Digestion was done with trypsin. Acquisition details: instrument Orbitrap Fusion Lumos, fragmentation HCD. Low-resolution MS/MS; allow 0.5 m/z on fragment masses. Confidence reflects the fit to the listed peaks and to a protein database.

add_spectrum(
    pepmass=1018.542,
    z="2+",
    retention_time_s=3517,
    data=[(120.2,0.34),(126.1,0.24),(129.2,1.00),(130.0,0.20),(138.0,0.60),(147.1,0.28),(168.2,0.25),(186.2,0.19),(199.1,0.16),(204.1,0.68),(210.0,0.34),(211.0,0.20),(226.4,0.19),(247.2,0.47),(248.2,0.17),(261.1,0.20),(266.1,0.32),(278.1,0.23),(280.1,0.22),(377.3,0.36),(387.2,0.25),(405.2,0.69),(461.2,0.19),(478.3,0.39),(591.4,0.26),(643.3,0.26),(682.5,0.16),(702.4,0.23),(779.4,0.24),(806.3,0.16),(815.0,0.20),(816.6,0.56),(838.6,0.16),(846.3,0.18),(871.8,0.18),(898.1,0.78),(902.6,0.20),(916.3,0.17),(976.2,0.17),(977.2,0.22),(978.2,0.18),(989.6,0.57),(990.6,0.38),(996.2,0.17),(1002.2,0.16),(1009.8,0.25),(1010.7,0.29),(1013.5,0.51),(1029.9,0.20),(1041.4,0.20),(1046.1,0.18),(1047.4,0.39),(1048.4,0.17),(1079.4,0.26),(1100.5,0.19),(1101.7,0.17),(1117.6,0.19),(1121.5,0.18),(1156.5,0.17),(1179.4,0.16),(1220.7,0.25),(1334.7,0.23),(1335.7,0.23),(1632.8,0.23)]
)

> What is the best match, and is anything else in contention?
KIYPTVNCQPLGMISLMK (99%)

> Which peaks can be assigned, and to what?
147.1	y1
278.1	y2
478.3	y4
591.4	y5
779.4	y7
989.6	y9
1117.6	y10
1220.7	y11
1334.7	y12
898.1	y16^2+
405.2	b3
702.4	b6
129.2	y1-18
261.1	y2-17
461.2	y4-17
1100.5	y10-17
387.2	b3-18
902.6	b8-17
377.3	a3
816.6	b7 or y15^2+
1009.8	precursor-18^2+
990.6	y9 M+1
1101.7	y10-17 M+1
1335.7	y12 M+1

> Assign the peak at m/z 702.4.
The peak at m/z 702.4 comes from b6, that is, the first 6 residues (KIYPTV), charge 1+.

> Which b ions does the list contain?
b3 and b6.

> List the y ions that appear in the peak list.
y1, y2, y4, y5, y7, y9, y10, y11, y12 and y16.

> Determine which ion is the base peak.
m/z 129.2, ion y1-18, the last residue (K), charge 1+ after loss of water.